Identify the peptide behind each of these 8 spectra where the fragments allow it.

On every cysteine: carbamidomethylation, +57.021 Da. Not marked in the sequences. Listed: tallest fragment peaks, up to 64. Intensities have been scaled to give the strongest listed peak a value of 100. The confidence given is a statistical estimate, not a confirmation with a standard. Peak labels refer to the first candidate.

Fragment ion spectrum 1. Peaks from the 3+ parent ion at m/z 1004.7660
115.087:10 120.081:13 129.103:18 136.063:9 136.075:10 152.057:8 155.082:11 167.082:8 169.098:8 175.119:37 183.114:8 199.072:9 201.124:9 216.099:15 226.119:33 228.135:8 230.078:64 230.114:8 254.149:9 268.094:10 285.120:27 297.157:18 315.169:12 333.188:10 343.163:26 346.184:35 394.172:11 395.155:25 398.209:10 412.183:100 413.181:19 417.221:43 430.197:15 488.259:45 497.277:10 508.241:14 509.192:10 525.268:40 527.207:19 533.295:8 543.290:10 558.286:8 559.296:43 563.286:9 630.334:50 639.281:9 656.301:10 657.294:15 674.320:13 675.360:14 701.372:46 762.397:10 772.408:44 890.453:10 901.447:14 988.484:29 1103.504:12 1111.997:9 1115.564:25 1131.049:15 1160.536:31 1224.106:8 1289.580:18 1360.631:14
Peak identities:
y1+ +R 175.119
y3+ +GN 346.184
y4+ +A 417.221
y5+ +A 488.259
y6+ +A 559.296
y7+ +A 630.334
y8+ +A 701.372
y9+ +A 772.408
y10+ +E 901.447
y11+ +S 988.484
y12+ +D 1103.504
y13+ +G 1160.536
y14+ +E 1289.580
b2+ +DN 230.078
b3+ +L 343.163
b4+ +S 430.197
b6+ +LM 674.320
b4-H2O+ 412.183
b5-H2O+ 525.268
b6-NH3+ 657.294
a3+ 315.169
int. PG 155.082
int. LS-H2O 183.114
int. LS 201.124
int. PGA 226.119
int. NL 228.135
int. PGAA 297.157
Call: DNLSLMPGAADDATS(+79.97)LAEGDSEAAAAAAGNR, probability 60% / DNLSLMPGAADDAT(+79.97)SLAEGDSEAAAAAAGNR, probability 40%

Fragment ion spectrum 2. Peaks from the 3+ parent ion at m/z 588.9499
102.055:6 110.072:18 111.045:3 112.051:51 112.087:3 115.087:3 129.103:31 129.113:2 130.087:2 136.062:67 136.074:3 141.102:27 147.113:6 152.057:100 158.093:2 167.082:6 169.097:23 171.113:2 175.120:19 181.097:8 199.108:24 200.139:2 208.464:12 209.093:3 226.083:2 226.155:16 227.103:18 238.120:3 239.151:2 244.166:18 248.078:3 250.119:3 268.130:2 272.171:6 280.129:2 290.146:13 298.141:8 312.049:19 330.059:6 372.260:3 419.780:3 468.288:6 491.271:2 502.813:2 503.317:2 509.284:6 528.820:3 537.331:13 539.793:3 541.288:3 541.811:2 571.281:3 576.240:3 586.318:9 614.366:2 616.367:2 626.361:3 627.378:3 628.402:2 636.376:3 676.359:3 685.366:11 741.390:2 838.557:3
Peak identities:
y1+ +K 147.113
y2+ +P 244.166
y3+ +K 372.260
y7+ 838.557
y7++ 419.780
b2+ +AP 169.097
b3+ +E 298.141
y1-H2O+ 129.103
y1-NH3+ 130.087
y2-H2O+ 226.155
y9-H3PO4++ 502.813
y10-H3PO4++ 586.318
y12-H3PO4++ 685.366
b3-H2O+ 280.129
a2+ 141.102
imm(E) 102.055
y9-H3PO4++ isotope 503.317
Call: APEPTS(+79.97)PS(+79.97)PIKQKPK, probability 98%

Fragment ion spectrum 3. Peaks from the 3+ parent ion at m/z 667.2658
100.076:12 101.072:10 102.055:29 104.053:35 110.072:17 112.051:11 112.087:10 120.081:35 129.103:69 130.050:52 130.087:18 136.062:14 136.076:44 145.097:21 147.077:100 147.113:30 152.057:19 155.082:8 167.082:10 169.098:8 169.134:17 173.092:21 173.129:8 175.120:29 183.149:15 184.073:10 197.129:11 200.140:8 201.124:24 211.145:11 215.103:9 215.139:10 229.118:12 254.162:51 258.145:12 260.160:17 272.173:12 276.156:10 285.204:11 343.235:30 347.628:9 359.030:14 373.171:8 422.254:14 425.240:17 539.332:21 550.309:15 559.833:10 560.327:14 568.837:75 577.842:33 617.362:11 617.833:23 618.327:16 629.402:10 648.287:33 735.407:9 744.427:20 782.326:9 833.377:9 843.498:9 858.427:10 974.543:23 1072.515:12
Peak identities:
y1+ +K 147.113
y2+ +E 276.156
y13++ 782.326
b2+ +AT 173.092
y1-H2O+ 129.103
y1-NH3+ 130.087
y2-H2O+ 258.145
b2-H2O+ 155.082
a2+ 145.097
imm(E) 102.055
imm(F) 120.081
Call: ATPS(+79.97)TTDS(+79.97)ADDFELLEK, probability 30% / ATPS(+79.97)TT(+79.97)DSADDFELLEK, probability 10% / AT(+79.97)PSTTDS(+79.97)ADDFELLEK, probability 10% / ATPST(+79.97)TDS(+79.97)ADDFELLEK, probability 10%

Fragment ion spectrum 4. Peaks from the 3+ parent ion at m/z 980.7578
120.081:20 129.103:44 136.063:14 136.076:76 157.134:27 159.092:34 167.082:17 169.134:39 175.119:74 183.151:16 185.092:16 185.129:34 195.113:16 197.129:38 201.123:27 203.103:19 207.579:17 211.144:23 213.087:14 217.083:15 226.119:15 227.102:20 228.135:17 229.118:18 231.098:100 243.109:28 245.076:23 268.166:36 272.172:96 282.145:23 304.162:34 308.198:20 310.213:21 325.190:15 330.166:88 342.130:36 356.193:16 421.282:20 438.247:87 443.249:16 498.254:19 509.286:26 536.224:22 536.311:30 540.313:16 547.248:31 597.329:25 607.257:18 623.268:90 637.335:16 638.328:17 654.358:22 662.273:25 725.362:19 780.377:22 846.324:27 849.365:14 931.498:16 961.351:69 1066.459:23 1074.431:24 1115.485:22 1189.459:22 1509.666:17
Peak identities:
y1+ +R 175.119
y2+ +E 304.162
y4+ +NE 547.248
y5+ +D 662.273
b2+ +AI 185.129
b5+ +INQ 540.313
b6+ +N 654.358
y7-H3PO4+ 846.324
y8-H3PO4+ 961.351
y9-H3PO4+ 1074.431
y10-H3PO4+ 1189.459
b6-NH3+ 637.335
a2+ 157.134
int. PPL 308.198
int. INQ 356.193
int. PPLI 421.282
int. PPLID 536.311
imm(Y) 136.076
Call: AIINQNPPLIDEDGYDIDS(+79.97)DDNEER, probability 90%

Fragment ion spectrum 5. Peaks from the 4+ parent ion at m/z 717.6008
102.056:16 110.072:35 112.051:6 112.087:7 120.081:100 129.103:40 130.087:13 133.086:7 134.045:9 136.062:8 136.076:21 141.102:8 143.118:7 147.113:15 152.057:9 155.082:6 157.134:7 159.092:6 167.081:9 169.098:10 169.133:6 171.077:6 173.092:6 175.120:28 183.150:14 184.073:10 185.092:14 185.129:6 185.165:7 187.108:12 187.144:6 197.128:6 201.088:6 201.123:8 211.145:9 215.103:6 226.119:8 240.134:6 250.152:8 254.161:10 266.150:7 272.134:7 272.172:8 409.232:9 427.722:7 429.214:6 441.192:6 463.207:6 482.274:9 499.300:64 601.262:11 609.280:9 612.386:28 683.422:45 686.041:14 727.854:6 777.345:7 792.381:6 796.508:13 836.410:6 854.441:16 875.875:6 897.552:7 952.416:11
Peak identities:
y1+ +R 175.120
y4+ +PIN 499.300
y4++ 250.152
y5+ +L 612.386
y6+ +A 683.422
y7+ +L 796.508
y8+ +T 897.552
b2+ +RP 254.161
b7++ 441.192
b8+ +A 952.416
b11++ +PPA 609.280
y2-NH3+ 272.134
y4-NH3+ 482.274
b8-H3PO4+ 854.441
b8-H3PO4++ 427.722
b14-H3PO4++ 727.854
b15-H3PO4++ 792.381
b16-H2O++ 875.875
int. AP-CO 141.102
int. LA-CO 157.134
int. AP 169.098
int. PV-CO 169.133
int. LP-CO 183.150
int. LA 185.129
int. PV 197.128
int. LP 211.145
int. APP 266.150
int. PPAY 429.214
int. PPAYGD 601.262
imm(E) 102.056
imm(H) 110.072
imm(R-NH3) 112.087
imm(Y) 136.076
Call: RPVS(+79.97)SHHAPPAYGDESTTTLALPINR, probability 45% / RPVSS(+79.97)HHAPPAYGDESTTTLALPINR, probability 45%

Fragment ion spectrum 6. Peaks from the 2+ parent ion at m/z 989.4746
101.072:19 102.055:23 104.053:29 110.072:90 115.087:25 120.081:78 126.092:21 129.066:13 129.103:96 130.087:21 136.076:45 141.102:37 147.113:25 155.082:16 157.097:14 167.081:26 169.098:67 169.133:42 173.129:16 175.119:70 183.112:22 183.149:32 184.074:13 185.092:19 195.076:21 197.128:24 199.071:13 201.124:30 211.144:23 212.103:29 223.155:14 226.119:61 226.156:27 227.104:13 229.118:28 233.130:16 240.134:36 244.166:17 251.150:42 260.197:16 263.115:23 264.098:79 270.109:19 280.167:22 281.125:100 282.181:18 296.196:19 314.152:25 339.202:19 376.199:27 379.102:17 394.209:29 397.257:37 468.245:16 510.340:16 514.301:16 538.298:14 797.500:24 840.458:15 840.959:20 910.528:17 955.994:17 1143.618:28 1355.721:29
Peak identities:
y1+ +K 147.113
y2+ +L 260.197
y3+ +H 397.257
y4+ +L 510.340
y13+ 1355.721
b2+ +NP 212.103
b3+ +S(+79.97) 379.102
y1-H2O+ 129.103
y1-NH3+ 130.087
b2-NH3+ 195.076
b3-H3PO4+ 281.125
b4-H3PO4+ 394.209
imm(E) 102.055
imm(M) 104.053
imm(H) 110.072
Call: NPS(+79.97)LMGSDEAVSSLLHLK, probability 98%

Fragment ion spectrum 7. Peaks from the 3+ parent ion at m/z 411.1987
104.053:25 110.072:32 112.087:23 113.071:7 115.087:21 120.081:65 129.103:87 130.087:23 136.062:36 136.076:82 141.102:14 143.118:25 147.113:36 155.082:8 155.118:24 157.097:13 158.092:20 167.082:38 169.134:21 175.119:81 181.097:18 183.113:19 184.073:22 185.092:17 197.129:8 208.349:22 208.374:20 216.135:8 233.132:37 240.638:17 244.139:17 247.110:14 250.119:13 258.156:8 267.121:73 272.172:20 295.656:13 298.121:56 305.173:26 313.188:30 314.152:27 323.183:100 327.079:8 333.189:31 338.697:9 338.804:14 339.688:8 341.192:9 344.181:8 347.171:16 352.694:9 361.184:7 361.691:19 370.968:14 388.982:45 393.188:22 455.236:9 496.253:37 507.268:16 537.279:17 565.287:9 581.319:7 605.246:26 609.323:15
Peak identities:
y1+ +R 175.119
y3+ +SA 333.189
y4+ +Y 496.253
y5++ +I 305.173
b2+ +TR 258.156
y1-NH3+ 158.092
y6-H2O++ 339.688
b3-H3PO4+ 341.192
b5-H2O+ 605.246
imm(R-NH3) 112.087
imm(Y) 136.076
Call: TRT(+79.97)PSIYSAR, probability 90%

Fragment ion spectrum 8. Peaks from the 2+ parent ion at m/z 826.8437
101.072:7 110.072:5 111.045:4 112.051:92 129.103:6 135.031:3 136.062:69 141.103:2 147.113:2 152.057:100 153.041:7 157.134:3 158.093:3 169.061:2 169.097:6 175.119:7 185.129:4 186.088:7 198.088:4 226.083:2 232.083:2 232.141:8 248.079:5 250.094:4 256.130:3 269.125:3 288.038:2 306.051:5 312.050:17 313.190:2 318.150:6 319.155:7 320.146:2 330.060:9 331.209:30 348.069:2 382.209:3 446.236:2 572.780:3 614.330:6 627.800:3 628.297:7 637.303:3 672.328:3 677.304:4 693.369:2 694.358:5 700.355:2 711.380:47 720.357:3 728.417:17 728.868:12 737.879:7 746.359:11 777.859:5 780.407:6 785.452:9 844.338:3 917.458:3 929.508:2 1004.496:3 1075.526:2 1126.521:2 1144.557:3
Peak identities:
y1+ +R 175.119
y2+ +G 232.141
y3+ +V 331.209
y4+ +D 446.236
y6+ +PA 614.330
y7+ +P 711.380
b2+ +LA 185.129
b3+ +Q 313.190
y1-NH3+ 158.093
y7-H2O+ 693.369
y7-NH3+ 694.358
y8-H3PO4+ 780.407
y9-H3PO4+ 917.458
y10-H3PO4+ 1004.496
y11-H3PO4+ 1075.526
b4-H3PO4+ 382.209
b8-H3PO4+ 844.338
a2+ 157.134
precursor-H3PO4++ 777.859
imm(Q) 101.072
imm(H) 110.072
Call: LAQS(+79.97)ASHS(+79.97)PPADVGR, probability 95%

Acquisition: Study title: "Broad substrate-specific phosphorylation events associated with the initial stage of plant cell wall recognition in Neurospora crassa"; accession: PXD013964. The sample was obtained from Neurospora crassa. enzyme=trypsin. Source instrument: Q Exactive.